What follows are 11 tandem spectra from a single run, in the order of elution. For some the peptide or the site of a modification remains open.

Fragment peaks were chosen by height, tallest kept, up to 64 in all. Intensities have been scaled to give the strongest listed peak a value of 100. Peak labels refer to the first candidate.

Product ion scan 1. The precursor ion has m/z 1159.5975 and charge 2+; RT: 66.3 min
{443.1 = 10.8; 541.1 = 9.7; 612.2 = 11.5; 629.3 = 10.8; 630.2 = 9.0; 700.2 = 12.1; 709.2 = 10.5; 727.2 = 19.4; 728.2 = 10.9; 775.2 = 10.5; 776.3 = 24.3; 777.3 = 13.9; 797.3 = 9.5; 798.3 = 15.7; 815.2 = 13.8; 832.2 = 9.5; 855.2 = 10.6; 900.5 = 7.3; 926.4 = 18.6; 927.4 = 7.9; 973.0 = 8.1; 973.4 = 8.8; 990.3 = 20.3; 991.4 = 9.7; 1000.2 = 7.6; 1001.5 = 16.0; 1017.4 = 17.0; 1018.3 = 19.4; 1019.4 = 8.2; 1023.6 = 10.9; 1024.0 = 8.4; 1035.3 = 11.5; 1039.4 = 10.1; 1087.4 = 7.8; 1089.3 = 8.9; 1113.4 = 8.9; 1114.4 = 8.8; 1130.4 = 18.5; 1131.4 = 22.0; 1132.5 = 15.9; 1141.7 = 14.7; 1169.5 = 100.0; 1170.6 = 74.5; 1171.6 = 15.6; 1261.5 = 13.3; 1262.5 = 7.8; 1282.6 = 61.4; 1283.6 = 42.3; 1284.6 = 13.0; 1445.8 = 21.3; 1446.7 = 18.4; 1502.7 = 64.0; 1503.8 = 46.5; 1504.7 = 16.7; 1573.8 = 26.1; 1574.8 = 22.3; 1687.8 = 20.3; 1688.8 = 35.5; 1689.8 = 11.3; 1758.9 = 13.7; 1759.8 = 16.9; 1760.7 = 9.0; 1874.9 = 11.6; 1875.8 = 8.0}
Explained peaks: 443.1: y4; 541.1: b5-H2O; 612.2: b6-H2O; 629.3: y6; 700.2: y7; 727.2: b7-NH3; 728.2: b7-NH3 M+1; 797.3: b8-H2O; 798.3: b8-NH3; 815.2: b8; 855.2: b9-NH3; 900.5: y9; 973.0: y19^2; 1001.5: y10; 1017.4: b10-H2O; 1018.3: b10-NH3; 1019.4: b10-NH3 M+1; 1023.6: y20^2; 1035.3: b10; 1130.4: b11-H2O; 1131.4: b11-NH3; 1132.5: b11-NH3 M+1; 1169.5: y12; 1170.6: y12 M+1; 1282.6: y13; 1283.6: y13 M+1; 1445.8: y14; 1446.7: y14 M+1; 1502.7: y15; 1503.8: y15 M+1; 1504.7: b15; 1573.8: y16; 1574.8: y16 M+1; 1687.8: y17; 1688.8: b17; 1689.8: b17 M+1; 1758.9: y18; 1759.8: b18; 1760.7: b18 M+1; 1874.9: b19; 1875.8: b19 M+1
Possible sequences:
1) AAETWANAGYLPATSLAADAKPK with an M+1 precursor: secure
Measured neutral mass: 2317.180 Da (M+1 peak)

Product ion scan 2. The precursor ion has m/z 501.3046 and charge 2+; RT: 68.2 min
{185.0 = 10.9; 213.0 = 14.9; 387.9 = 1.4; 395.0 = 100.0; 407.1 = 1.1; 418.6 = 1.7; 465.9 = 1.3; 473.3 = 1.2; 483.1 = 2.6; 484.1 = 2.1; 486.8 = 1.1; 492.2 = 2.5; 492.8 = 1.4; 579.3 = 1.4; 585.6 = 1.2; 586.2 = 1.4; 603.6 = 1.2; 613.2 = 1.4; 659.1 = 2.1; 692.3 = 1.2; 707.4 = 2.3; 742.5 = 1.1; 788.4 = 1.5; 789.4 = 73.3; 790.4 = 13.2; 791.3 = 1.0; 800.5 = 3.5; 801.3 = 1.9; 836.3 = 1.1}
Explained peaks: 185.0: a2; 213.0: b2; 395.0: y7^2; 492.2: precursor-H2O^2; 789.4: y7; 790.4: y7 M+1
Possible sequences:
1) IVPLFIN(deam)GK: uncertain
Measured neutral mass: 1000.595 Da

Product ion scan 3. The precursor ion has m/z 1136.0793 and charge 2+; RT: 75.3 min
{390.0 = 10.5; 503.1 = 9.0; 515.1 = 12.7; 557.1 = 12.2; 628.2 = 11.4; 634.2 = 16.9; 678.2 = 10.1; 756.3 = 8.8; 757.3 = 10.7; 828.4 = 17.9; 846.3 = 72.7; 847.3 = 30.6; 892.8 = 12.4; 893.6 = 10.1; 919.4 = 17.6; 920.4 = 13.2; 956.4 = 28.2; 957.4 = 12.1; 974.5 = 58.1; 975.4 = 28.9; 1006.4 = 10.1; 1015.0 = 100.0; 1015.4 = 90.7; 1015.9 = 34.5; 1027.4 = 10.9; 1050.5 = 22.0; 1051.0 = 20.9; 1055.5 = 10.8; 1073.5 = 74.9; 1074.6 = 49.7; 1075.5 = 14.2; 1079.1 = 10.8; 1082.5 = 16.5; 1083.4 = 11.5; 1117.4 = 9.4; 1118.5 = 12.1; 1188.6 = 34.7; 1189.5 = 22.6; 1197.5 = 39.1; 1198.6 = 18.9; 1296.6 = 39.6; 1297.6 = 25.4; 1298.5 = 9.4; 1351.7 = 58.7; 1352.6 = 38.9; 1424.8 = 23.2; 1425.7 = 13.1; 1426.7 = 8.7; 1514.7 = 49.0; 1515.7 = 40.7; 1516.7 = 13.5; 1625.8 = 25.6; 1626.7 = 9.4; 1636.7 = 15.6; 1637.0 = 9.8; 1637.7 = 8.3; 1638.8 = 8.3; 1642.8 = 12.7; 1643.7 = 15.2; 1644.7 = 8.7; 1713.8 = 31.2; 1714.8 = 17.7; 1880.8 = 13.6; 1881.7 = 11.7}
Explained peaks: 628.2: b7; 634.2: y6; 756.3: b8; 828.4: y8-H2O; 846.3: y8; 847.3: y8 M+1; 919.4: b9; 920.4: b9 M+1; 974.5: y9; 975.4: y9 M+1; 1015.0: y18^2; 1050.5: y19^2; 1055.5: y10-H2O; 1073.5: y10; 1074.6: y10 M+1; 1079.1: y20^2; 1082.5: b10; 1083.4: b10 M+1; 1188.6: y11; 1189.5: y11 M+1; 1197.5: b11; 1198.6: b11 M+1; 1296.6: b12; 1297.6: b12 M+1; 1351.7: y12; 1352.6: y12 M+1; 1424.8: b13; 1425.7: b13 M+1; 1514.7: y13; 1515.7: y13 M+1; 1625.8: y14-NH3; 1626.7: y14-NH3 M+1; 1636.7: b15; 1642.8: y14; 1643.7: y14 M+1; 1713.8: y15; 1714.8: y15 M+1; 1880.8: b17; 1881.7: b17 M+1
Possible sequences:
1) LGAPFAAQYYDVKPDMITAAK with an M+1 precursor: secure
Measured neutral mass: 2270.144 Da (M+1 peak)

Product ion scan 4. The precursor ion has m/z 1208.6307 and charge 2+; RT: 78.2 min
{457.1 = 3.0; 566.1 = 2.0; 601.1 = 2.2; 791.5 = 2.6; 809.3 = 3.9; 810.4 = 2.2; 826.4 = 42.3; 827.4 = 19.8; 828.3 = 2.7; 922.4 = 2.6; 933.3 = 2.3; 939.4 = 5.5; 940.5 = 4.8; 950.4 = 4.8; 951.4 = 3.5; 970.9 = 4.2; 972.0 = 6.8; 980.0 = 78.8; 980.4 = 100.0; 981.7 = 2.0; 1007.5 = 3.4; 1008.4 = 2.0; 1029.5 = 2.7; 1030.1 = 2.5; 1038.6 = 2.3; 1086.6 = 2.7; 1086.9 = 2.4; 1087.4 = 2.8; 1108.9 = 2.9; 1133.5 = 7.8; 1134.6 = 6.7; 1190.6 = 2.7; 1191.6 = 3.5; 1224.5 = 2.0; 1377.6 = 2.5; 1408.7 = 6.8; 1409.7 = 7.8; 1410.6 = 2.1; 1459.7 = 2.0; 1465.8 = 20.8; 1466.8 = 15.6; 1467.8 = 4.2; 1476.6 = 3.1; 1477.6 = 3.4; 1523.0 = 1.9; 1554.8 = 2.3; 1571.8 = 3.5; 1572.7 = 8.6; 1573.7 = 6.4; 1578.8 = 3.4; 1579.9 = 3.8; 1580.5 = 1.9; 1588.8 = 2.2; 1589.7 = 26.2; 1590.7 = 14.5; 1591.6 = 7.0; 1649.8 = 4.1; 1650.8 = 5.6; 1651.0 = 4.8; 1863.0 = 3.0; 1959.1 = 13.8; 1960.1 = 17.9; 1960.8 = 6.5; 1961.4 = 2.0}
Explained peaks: 457.1: b4; 809.3: a8; 826.4: y7; 827.4: y7 M+1; 933.3: b9-NH3; 939.4: y8; 950.4: b9; 951.4: b9 M+1; 980.4: y19^2; 1007.5: b10; 1008.4: b10 M+1; 1029.5: y20^2; 1038.6: y9; 1087.4: b11-NH3; 1191.6: b12; 1224.5: y11; 1377.6: b14; 1408.7: y13; 1459.7: b15-NH3; 1465.8: y14; 1466.8: y14 M+1; 1476.6: b15; 1477.6: b15 M+1; 1571.8: b16-H2O; 1572.7: b16-NH3; 1573.7: b16-NH3 M+1; 1578.8: y15; 1579.9: y15 M+1; 1589.7: b16; 1590.7: b16 M+1; 1649.8: y16; 1959.1: y19; 1960.1: y19 M+1
Possible sequences:
1) NENVPPDALGPSGEVIPQNIINK with an M+1 precursor: probable
Measured neutral mass: 2415.247 Da (M+1 peak)

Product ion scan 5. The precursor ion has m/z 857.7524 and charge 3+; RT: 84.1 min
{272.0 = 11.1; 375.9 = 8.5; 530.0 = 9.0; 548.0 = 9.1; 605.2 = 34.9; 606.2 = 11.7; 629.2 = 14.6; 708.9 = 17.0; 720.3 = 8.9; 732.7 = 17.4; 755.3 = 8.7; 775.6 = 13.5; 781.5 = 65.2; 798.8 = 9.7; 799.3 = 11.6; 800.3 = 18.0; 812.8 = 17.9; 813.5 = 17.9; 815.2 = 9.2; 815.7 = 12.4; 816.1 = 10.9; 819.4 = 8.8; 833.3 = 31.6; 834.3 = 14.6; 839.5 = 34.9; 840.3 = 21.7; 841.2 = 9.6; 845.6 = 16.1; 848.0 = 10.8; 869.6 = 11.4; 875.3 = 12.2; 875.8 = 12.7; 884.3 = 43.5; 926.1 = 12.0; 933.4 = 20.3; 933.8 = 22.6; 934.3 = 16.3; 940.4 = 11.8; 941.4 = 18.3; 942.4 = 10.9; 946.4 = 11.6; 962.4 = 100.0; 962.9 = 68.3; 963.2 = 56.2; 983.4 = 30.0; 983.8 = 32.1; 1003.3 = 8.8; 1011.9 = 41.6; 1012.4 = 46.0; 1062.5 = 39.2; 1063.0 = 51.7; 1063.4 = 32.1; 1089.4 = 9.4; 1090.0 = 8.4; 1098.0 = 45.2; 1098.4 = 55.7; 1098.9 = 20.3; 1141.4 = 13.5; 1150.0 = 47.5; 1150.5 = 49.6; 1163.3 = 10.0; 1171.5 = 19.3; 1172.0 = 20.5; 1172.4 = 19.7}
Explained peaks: 272.0: y2; 605.2: y5; 606.2: y5 M+1; 708.9: y19^3; 720.3: y6; 732.7: y20^3; 781.5: y21^3; 812.8: b15^2; 816.1: y14^2; 819.4: y22^3; 833.3: y7; 834.3: y7 M+1; 869.6: b16^2; 884.3: y15^2; 926.1: b17^2; 940.4: b9; 946.4: y8; 962.4: y17^2; 983.8: b18^2; 1011.9: y18^2 or b19^2; 1063.0: y19^2; 1098.4: y20^2; 1150.5: b21^2; 1172.0: y21^2
Possible sequences:
1) DLFATVGVHTQAC(cam)SHILDGFEPR with an M+1 precursor: secure
Measured neutral mass: 2570.235 Da (M+1 peak)

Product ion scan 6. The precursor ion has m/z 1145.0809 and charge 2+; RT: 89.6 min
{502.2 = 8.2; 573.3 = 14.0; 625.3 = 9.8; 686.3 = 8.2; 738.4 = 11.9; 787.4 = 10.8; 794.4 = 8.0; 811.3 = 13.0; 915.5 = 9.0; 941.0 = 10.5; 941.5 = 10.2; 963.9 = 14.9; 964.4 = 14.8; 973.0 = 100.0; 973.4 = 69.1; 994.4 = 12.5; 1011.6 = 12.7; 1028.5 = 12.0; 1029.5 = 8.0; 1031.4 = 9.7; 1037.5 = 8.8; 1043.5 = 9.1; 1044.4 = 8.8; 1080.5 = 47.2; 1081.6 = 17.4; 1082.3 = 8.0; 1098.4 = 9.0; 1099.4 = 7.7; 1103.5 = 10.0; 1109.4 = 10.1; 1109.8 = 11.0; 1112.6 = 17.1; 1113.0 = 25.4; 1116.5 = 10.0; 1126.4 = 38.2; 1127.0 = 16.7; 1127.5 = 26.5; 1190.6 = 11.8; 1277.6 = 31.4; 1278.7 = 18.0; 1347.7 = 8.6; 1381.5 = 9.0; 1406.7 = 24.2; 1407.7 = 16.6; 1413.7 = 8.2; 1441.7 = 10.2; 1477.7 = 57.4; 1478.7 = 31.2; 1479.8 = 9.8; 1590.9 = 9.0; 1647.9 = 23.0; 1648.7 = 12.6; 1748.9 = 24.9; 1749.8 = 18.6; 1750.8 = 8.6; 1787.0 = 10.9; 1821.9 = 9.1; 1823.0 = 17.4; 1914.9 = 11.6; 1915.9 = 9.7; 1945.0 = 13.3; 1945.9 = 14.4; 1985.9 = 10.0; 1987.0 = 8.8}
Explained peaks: 502.2: y5; 573.3: y6; 686.3: y7; 787.4: y8; 794.4: b8-NH3; 811.3: b8; 915.5: y9; 973.0: y19^2; 994.4: b10-NH3; 1011.6: b10; 1043.5: y10; 1080.5: b11-H2O; 1081.6: b11-H2O M+1; 1098.4: b11; 1099.4: b11 M+1; 1190.6: y11; 1277.6: y12; 1278.7: y12 M+1; 1406.7: y13; 1407.7: y13 M+1; 1477.7: y14; 1478.7: y14 M+1; 1590.9: y15; 1647.9: y16; 1648.7: y16 M+1; 1748.9: y17; 1749.8: y17 M+1; 1787.0: b17; 1914.9: b18; 1915.9: b18 M+1; 1945.0: y19; 1945.9: y19 M+1; 1985.9: b19; 1987.0: b19 M+1
Possible sequences:
1) NTQPVTGIAESM(ox)QQTLAQAGVK with an M+1 precursor: secure
Measured neutral mass: 2288.147 Da (M+1 peak)

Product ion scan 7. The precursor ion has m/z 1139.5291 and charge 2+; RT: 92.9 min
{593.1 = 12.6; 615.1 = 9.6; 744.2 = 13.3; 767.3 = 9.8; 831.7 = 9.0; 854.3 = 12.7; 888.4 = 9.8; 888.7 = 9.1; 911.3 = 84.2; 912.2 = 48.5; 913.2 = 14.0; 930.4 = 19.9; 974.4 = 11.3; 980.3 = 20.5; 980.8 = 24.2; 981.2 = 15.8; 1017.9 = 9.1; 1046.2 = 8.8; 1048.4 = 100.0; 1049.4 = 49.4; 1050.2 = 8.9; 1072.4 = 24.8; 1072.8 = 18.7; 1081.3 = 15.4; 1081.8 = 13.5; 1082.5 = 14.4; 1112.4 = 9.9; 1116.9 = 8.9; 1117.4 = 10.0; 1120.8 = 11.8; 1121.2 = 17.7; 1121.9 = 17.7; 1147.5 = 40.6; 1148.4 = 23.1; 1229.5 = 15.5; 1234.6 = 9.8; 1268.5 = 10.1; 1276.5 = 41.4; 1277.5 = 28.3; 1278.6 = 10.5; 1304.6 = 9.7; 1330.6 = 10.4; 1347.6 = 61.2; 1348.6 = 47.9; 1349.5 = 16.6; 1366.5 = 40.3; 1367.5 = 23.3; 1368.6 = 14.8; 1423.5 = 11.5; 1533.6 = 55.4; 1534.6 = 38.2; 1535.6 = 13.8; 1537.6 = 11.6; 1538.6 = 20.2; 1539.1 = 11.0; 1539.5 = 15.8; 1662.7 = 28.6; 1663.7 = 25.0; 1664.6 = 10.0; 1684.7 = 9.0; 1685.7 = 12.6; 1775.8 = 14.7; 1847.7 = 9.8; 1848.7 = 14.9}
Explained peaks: 593.1: y5; 615.1: b6; 744.2: b7; 767.3: y13^2; 854.3: y7; 888.4: y15^2; 911.3: y8; 912.2: y8 M+1; 930.4: b8; 980.3: y17^2; 1048.4: y9; 1049.4: y9 M+1; 1112.4: b10-H2O; 1147.5: y10; 1148.4: y10 M+1; 1229.5: b11; 1276.5: y11; 1277.5: y11 M+1; 1347.6: y12; 1348.6: y12 M+1; 1366.5: b12; 1367.5: b12 M+1; 1423.5: b13; 1533.6: y13; 1534.6: y13 M+1; 1537.6: b14; 1662.7: y14; 1663.7: y14 M+1; 1684.7: b15; 1775.8: y15; 1847.7: b16
Possible sequences:
1) DSDALLEWAEVHGNFYGTPR with an M+1 precursor: secure
Measured neutral mass: 2277.044 Da (M+1 peak)

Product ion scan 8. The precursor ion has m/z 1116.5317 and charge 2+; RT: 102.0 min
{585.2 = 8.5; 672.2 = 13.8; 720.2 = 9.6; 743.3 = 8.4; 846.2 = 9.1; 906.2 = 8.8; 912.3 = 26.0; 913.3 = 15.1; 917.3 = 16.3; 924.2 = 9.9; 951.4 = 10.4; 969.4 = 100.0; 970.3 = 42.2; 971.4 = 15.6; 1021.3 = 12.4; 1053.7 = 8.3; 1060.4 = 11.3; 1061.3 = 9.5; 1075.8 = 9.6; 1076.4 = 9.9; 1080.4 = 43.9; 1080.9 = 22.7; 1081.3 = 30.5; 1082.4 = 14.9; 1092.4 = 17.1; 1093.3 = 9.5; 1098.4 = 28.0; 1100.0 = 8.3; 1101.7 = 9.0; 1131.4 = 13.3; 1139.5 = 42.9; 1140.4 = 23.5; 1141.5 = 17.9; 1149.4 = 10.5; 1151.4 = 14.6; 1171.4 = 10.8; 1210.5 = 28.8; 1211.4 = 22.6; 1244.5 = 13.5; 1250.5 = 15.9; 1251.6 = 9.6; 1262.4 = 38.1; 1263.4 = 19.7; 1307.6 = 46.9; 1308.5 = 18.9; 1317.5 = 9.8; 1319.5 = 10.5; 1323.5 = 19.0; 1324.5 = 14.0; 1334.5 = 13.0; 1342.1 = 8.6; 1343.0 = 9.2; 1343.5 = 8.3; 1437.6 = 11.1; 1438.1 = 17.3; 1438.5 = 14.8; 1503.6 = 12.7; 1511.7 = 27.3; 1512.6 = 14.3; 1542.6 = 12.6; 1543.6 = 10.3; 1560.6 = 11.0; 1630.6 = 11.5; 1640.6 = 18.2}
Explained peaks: 720.2: b7; 846.2: y8; 906.2: b9-H2O; 917.3: y9; 924.2: b9; 1080.4: y10; 1151.4: b12; 1250.5: y12; 1251.6: y12 M+1; 1307.6: y13; 1308.5: y13 M+1; 1437.6: y14-NH3; 1511.7: y15; 1512.6: y15 M+1; 1640.6: y16
Possible sequences:
1) AGYAEVEGFGGIYADLDDAGLK with an M+1 precursor: probable
Measured neutral mass: 2231.049 Da (M+1 peak)

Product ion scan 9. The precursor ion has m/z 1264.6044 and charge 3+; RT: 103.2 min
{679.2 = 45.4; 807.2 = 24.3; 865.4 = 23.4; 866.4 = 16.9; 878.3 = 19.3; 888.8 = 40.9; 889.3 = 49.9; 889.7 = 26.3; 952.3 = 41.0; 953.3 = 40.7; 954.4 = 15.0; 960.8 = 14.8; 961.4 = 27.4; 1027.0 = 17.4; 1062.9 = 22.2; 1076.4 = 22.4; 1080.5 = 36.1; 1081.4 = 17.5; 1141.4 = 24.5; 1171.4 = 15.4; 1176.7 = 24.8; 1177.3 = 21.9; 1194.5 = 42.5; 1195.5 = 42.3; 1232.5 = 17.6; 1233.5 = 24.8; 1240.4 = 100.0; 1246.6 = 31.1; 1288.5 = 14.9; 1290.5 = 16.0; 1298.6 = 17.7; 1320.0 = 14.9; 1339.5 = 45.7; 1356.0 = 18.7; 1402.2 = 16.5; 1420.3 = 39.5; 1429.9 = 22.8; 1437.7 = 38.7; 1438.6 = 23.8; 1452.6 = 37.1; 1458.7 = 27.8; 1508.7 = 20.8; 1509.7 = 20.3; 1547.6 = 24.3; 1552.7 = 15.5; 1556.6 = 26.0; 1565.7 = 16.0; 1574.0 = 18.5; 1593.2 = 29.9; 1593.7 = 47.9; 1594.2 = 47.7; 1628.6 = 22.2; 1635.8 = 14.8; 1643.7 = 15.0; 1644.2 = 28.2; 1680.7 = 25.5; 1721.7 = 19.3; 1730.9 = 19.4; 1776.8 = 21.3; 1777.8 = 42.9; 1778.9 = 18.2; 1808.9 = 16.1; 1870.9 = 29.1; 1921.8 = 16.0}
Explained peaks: 679.2: y7; 865.4: y8; 889.3: y16^2; 952.3: y9; 961.4: y18^2; 1027.0: y19^2; 1080.5: y10; 1081.4: y10 M+1; 1141.4: y22^2; 1177.3: y23^2 or b22^2; 1195.5: y11; 1233.5: y24^2; 1298.6: b24^2; 1356.0: b25^2; 1437.7: y13 or b12; 1508.7: b13; 1509.7: b13 M+1; 1552.7: y14; 1556.6: b28^2; 1565.7: b14; 1593.7: y30^2; 1628.6: b30^2; 1644.2: y31^2; 1680.7: y15; 1777.8: y16; 1778.9: y16 M+1; 1921.8: y18
Possible sequences:
1) FVQETPWAHLDIAGTAMGSPQDEIN(deam)QSWGSGFGVR with an M+2 precursor: favoured
2) FVQETPWAHLDIAGTAMGSPQ(deam)DEINQSWGSGFGVR with an M+2 precursor: outside chance
3) FVQETPWAHLDIAGTAMGSPQDEINQ(deam)SWGSGFGVR with an M+2 precursor: outside chance
Measured neutral mass: 3790.791 Da (M+2 peak)

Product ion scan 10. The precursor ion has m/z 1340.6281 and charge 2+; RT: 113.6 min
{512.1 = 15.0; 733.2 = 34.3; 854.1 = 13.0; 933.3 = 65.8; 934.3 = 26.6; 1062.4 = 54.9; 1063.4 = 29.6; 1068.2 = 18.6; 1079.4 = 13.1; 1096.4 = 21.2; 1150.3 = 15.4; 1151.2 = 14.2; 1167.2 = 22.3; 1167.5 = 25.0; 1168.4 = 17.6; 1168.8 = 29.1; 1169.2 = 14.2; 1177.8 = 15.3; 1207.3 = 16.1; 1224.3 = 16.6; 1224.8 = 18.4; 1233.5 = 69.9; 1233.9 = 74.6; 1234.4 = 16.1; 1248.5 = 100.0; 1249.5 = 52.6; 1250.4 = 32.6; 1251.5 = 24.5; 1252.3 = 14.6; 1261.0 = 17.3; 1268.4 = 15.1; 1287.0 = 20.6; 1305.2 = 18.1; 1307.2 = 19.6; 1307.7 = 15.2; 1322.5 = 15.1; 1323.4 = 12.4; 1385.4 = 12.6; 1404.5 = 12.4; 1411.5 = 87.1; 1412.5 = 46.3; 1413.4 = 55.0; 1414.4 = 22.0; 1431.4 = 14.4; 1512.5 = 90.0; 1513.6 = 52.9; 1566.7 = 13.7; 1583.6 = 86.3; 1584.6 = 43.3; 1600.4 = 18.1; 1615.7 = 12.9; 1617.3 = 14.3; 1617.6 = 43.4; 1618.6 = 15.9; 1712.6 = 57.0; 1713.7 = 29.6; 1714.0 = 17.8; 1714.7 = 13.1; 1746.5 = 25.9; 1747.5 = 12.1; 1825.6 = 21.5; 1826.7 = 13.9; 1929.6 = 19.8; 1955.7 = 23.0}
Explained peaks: 733.2: y6; 854.1: b8; 933.3: y8; 934.3: y8 M+1; 1062.4: y9; 1063.4: y9 M+1; 1079.4: b10-NH3; 1096.4: b10; 1150.3: b11-NH3; 1167.5: b11; 1168.4: b11 M+1; 1233.9: y21^2; 1248.5: y10; 1249.5: y10 M+1; 1268.4: b12; 1411.5: y11; 1412.5: y11 M+1; 1431.4: b13; 1512.5: y12; 1513.6: y12 M+1; 1583.6: y13; 1584.6: y13 M+1; 1617.6: b14; 1618.6: b14 M+1; 1712.6: y14; 1713.7: y14 M+1; 1825.6: y15; 1826.7: y15 M+1; 1929.6: b17-NH3
Possible sequences:
1) VNPAVEDELEATYWESLDQMLAR with an M+1 precursor: probable
Measured neutral mass: 2679.242 Da (M+1 peak)

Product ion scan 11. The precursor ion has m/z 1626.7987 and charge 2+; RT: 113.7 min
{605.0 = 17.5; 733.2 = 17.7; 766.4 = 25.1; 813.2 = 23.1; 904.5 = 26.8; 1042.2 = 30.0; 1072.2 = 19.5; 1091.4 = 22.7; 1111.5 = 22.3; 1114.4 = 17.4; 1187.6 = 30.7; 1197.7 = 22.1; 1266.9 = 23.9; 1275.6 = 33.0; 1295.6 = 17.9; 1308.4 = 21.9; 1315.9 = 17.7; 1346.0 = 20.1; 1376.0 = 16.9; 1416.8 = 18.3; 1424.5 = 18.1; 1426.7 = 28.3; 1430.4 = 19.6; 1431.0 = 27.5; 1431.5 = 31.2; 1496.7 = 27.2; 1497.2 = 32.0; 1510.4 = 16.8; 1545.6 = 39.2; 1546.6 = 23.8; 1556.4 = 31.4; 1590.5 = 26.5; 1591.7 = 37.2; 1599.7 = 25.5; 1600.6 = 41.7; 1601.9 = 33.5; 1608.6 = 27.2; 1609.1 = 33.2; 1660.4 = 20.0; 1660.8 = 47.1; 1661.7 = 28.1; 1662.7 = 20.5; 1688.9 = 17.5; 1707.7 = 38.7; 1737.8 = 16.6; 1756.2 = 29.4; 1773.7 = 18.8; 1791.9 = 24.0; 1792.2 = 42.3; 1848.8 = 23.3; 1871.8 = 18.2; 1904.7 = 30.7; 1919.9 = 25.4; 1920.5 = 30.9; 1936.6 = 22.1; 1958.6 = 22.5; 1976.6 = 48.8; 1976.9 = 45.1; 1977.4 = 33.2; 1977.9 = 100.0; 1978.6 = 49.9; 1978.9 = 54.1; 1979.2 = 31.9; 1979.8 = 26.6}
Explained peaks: 1111.5: b11-NH3; 1275.6: b12; 1315.9: y12; 1431.0: y13; 1545.6: y14; 1546.6: y14 M+1; 1591.7: b15; 1660.8: y15; 1661.7: y15 M+1; 1792.2: y16; 1919.9: y17; 1936.6: b18; 1976.6: y18
Possible sequences:
1) SDSQVIN(deam)QLAAFGQMDDDEGTVLSQVELLK with an M+1 precursor: outside chance
2) SDSQ(deam)VINQLAAFGQMDDDEGTVLSQVELLK with an M+1 precursor: outside chance
3) SDSQVINQ(deam)LAAFGQMDDDEGTVLSQVELLK with an M+1 precursor: outside chance
4) SRLAAAYM(ox)DASPEPALMGETAVVMSLMGPIR with an M+1 precursor: outside chance
Measured neutral mass: 3251.583 Da (M+1 peak)

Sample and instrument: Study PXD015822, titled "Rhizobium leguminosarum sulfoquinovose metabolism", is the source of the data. This one is from Rhizobium cf. leguminosarum. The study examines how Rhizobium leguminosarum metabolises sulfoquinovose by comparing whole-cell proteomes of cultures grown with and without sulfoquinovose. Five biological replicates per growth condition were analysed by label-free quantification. The sample: material: whole cell lysate; treatment: sulfoquinovose. Digestion: trypsin. Instrument: LTQ Orbitrap Elite, CID. Fragment tolerance: 0.5 m/z.